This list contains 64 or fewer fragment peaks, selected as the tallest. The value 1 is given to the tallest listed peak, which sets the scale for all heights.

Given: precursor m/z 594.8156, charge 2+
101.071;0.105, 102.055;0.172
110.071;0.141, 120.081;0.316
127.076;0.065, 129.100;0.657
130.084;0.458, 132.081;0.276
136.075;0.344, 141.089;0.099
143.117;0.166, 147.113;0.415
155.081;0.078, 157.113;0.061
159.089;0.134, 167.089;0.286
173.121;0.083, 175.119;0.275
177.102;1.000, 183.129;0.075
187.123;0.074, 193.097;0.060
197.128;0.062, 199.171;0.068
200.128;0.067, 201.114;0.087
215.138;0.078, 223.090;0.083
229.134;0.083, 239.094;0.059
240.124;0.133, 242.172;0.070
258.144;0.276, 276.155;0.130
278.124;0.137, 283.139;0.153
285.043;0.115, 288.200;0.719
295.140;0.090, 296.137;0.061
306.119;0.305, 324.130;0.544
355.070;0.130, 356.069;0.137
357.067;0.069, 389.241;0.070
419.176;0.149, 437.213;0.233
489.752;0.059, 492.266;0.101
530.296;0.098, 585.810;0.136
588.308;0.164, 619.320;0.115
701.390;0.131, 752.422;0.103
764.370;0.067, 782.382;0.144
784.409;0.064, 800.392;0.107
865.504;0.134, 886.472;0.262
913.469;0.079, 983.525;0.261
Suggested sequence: EH[+57.0215]LLSYLEK
Posterior probability: 65%
Also possible: [+57.0215]-EHLLSYLEK (confidence 5%); none of these (confidence 30%)
Positional isomers that this scan does not fully resolve.
Fragment ions (top candidate): 324.13 b2, 130.08 y1-NH3, 147.11 y1, 136.08 imm. Y, 306.12 b2-H2O, 258.14 y2-H2O, 437.21 b3, 102.06 a1, 782.38 b6-H2O, 110.07 imm. H, 585.81 prec-H2O^2, 865.50 y7, 276.16 y2, 619.32 b5-H2O, 800.39 b6, 752.42 y6, 530.30 y8^2, 913.47 b7, 389.24 y3, 296.14 a2

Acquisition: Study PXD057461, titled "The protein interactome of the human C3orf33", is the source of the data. The sample was prepared from Homo sapiens. RIPA/IP buffer lysis, anti-Flag M2 magnetic bead pull-down, 3xFlag peptide elution, reduction, alkylation, trypsin digestion, C18 desalting; LC-MS/MS on Q Exactive. Recorded for this sample: strain: U2OS; material: cells; genotype: stable expression of 3xFlag-tagged C3orf33; treatment: anti-Flag affinity purification; medium: DMEM high glucose with 10% FBS; extract: anti-Flag bead eluate (3xFlag peptide competition). The protease used was trypsin. The mass spectrometer was Q Exactive.